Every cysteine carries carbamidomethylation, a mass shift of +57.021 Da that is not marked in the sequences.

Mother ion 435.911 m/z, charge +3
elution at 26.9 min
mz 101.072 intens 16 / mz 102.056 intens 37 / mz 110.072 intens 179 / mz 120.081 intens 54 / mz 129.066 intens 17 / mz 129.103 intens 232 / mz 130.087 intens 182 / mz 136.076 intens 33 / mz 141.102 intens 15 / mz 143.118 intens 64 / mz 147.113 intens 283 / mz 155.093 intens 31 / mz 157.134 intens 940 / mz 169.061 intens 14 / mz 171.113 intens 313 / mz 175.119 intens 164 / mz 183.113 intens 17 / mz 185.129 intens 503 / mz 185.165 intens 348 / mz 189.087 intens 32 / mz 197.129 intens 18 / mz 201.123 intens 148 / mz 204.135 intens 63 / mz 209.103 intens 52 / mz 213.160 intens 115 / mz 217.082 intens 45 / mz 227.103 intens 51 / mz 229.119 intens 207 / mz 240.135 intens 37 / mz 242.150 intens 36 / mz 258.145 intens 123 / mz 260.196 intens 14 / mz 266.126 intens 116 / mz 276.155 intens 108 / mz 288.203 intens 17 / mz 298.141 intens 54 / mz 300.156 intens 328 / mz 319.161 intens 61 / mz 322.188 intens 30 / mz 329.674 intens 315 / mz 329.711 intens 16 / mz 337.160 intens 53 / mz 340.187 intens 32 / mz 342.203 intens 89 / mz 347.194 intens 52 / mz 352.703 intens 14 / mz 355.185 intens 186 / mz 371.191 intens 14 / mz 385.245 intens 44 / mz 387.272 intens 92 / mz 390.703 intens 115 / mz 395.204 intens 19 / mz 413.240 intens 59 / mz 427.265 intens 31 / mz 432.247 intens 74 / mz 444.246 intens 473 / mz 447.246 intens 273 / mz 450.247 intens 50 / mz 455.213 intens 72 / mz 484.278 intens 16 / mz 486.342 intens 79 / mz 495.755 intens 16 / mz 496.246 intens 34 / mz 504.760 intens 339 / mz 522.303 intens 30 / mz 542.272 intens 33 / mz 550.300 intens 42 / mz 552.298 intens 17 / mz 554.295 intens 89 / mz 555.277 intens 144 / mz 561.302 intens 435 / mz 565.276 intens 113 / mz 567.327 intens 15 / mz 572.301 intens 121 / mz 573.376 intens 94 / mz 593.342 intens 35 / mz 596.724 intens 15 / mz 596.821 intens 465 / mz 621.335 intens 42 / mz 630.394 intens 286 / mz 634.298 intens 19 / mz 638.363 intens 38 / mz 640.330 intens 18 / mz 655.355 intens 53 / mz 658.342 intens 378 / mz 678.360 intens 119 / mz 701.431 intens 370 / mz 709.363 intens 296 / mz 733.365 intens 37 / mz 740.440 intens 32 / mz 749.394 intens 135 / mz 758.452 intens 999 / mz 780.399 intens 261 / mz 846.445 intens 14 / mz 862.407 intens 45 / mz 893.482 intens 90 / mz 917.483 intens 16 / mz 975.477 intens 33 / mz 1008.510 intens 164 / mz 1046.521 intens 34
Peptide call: IALDLAHQPAEK
Match confidence: confident, 99%
Modifications: none; Formula: C58H96N16O18; Share of listed intensity explained: 58%; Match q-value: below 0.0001; Measured neutral mass: 1304.711 Da; Stretches of unproven order: none
Fragment matches:
| m/z | ion |
|---|---|
| 147.113 | y1 |
| 276.155 | y2 |
| 347.194 | y3 |
| 444.246 | y4 |
| 572.301 | y5 |
| 709.363 | y6 |
| 355.185 | y6^2+ |
| 780.399 | y7 |
| 390.703 | y7^2+ |
| 893.482 | y8 |
| 447.246 | y8^2+ |
| 1008.510 | y9 |
| 504.760 | y9^2+ |
| 561.302 | y10^2+ |
| 596.821 | y11^2+ |
| 185.129 | b2 |
| 413.240 | b4 |
| 129.103 | y1-H2O |
| 130.087 | y1-NH3 |
| 258.145 | y2-H2O |
| 554.295 | y5-H2O |
| 555.277 | y5-NH3 |
| 495.755 | y9-H2O^2+ |
| 496.246 | y9-NH3^2+ |
| 552.298 | y10-H2O^2+ |
| 157.134 | a2 |
| 385.245 | a4 |
| 201.123 | int LD-CO |
| 209.103 | int AH |
| 229.119 | int LD |
| 266.126 | int HQ |
| 298.141 | int PAE |
| 300.156 | int ALD |
| 322.188 | int LAH |
| 337.160 | int AHQ |
| 342.203 | int LDL |
| 450.247 | int LAHQ |
| 101.072 | immonium Q |
| 102.056 | immonium E |
| 110.072 | immonium H |
Likely interfering peptide: IGAGSVVLR [z=2] - b2 171.113, y1 175.119, b3 242.150, y2 288.203, y3 387.272, y4 486.342, y5 573.376, y6 630.394, y7 701.431, y8 758.452

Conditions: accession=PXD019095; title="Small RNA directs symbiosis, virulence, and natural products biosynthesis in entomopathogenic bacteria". The biological source of the sample is Photorhabdus laumondii. Proteins were subjected to digestion with trypsin. Mass spectrometer used: Q Exactive.